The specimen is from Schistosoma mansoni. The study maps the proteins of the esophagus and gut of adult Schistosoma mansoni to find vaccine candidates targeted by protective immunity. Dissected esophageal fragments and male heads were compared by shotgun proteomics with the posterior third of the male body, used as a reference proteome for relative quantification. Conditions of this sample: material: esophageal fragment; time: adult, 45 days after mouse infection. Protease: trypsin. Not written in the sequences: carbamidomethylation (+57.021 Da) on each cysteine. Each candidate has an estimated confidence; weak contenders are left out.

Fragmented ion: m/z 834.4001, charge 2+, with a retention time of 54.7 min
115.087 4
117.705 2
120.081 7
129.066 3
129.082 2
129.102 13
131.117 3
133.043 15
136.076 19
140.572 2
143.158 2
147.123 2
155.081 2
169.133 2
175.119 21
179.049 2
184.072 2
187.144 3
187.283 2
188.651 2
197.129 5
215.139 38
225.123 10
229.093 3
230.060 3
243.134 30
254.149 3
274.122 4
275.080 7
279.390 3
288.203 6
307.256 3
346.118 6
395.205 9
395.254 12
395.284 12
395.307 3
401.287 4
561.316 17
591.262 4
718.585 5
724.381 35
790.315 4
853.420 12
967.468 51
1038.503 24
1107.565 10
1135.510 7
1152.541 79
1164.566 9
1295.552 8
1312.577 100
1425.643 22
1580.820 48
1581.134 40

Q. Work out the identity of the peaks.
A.
175.119 y1 +R
288.203 y2 +L
401.287 y3 +L
561.316 y4 +C
724.381 y5 +Y
853.420 y6 +E
967.468 y7 +N
1038.503 y8 +A
1152.541 y9 +N
1312.577 y10 +C
243.134 b2 +EL
1135.510 y9-NH3
1295.552 y10-NH3
225.123 b2-H2O
215.139 a2
274.122 int. IC
275.080 int. CN
346.118 int. CNA
133.043 C(cam) immonium
136.076 Y immonium

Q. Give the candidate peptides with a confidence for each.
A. ELICNANEYCLLR (very strong, 99%)

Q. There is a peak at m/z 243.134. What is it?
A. The identity of the m/z 243.134 peak is b2: the first 2 residues (EL), charge 1+.

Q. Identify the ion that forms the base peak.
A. At m/z 1312.577 the ion is y10, which denotes the last 10 residues (CNANEYCLLR), charge 1+.

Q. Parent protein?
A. Putative follistatin (A0A3Q0KKK5), residues 295 to 307; it is shared, with other genes numbering 1.

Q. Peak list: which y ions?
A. y1, y2, y3, y4, y5, y6, y7, y8, y9 and y10.